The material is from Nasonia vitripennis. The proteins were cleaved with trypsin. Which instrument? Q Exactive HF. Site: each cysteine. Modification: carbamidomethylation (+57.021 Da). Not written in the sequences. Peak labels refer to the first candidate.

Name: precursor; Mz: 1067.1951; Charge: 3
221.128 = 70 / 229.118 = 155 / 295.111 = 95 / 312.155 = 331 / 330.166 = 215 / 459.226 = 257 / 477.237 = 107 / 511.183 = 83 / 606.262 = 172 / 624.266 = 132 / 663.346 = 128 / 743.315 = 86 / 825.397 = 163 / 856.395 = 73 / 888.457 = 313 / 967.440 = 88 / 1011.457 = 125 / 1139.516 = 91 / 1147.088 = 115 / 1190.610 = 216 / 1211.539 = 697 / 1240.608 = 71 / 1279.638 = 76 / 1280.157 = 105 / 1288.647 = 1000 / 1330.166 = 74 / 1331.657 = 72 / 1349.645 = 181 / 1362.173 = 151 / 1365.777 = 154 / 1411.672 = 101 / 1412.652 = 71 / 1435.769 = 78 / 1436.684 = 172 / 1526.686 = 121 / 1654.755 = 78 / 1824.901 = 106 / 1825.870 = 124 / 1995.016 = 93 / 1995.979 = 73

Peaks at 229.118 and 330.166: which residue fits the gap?
The step is 101.048; threonine (T) has residue mass 101.048 and matches it.

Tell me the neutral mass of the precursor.
The m/z less the proton mass (1.00728), all multiplied by 3, is 3198.563 Da.

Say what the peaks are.
* 229.118 = b2
* 295.111 = internal-FM[Oxidation]
* 312.155 = b3-H2O
* 330.166 = b3
* 459.226 = b4-H2O
* 477.237 = b4
* 606.262 = y9++
* 624.266 = b5
* 743.315 = y5
* 856.395 = y6
* 967.440 = y7-H2O
* 1147.088 = y20++
* 1190.610 = y21++
* 1211.539 = y9
* 1279.638 = y23-H2O++
* 1280.157 = y23-NH3++
* 1288.647 = y23++
* 1330.166 = y24-CH4SO++
* 1362.173 = y24++
* 1411.672 = y11
* 1436.684 = b26-H2O++
* 1526.686 = y12
* 1654.755 = y13
* 1824.901 = y15
* 1995.016 = y17

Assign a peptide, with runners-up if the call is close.
DLTFM[Oxidation]PVSGQLGIGLKDSIPEELCSWYK
Conf.: confident, 99%